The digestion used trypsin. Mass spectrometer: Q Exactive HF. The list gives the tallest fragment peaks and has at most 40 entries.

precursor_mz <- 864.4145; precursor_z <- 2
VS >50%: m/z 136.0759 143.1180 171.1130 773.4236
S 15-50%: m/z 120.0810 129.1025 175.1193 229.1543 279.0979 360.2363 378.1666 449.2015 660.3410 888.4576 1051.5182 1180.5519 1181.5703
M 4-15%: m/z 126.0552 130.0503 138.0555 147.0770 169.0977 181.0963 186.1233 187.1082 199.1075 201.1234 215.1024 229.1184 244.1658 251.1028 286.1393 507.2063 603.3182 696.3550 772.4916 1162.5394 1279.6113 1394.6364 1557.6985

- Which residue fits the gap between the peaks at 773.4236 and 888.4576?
  Measured gap 115.0340 versus residue mass 115.0269: a match to aspartate (D).

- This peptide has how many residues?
  A total of 16 residues.

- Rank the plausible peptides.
  AVYDVEYDLGGGEGKR
Estimated probability: 99%

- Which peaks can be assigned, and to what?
  136.0759 [imm. Y] | 143.1180 [a2+] | 171.1130 [b2+] | 175.1193 [y1+] | 186.1233 [int GK] | 187.1082 [int DV-CO] | 201.1234 [int VE-CO] | 215.1024 [int DV] | 229.1184 [int VE] | 251.1028 [int YD-CO] | 279.0979 [int YD] | 286.1393 [int DLG] | 360.2363 [y3+] | 378.1666 [int VYD] | 449.2015 [b4+] | 507.2063 [int YDVE] | 603.3182 [y6+] | 660.3410 [y7+] | 773.4236 [y8+] | 888.4576 [y9+] | 1051.5182 [y10+] | 1162.5394 [y11-H2O+] | 1180.5519 [y11+] | 1279.6113 [y12+] | 1394.6364 [y13+] | 1557.6985 [y14+]

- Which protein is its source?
  Cofilin (An14g04160, A0A254U7T1, Aspergillus niger), residues 78 to 93 (shared; other genes: 7).

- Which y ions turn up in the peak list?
  y1, y3, y6, y7, y8, y9, y10, y11, y12, y13 and y14.